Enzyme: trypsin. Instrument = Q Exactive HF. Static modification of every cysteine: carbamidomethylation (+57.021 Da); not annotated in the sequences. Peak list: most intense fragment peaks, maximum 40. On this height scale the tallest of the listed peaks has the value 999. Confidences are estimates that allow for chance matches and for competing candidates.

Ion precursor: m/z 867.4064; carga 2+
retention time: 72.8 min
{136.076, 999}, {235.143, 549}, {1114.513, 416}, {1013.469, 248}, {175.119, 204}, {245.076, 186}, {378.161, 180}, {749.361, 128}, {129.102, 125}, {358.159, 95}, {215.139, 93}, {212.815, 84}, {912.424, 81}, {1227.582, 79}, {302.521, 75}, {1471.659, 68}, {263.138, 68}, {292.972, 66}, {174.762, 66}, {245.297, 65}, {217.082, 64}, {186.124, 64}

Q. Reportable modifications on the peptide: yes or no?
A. No, nothing to report.

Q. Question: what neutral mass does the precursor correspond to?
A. In daltons, 1732.798, from (m/z − 1.00728) × 2.

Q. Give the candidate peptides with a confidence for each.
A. YVDELTTYSVEQMR
Match confidence: 0.99

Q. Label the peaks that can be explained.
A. y1 (175.12), y6 (749.36), y7 (912.42), y8 (1013.47), y9 (1114.51), y10 (1227.58), y12 (1471.66), b2 (263.14), b3 (378.16), a2 (235.14), LT internal (215.14), DE-CO internal (217.08), DE internal (245.08), DEL internal (358.16), Imm-Y (136.08)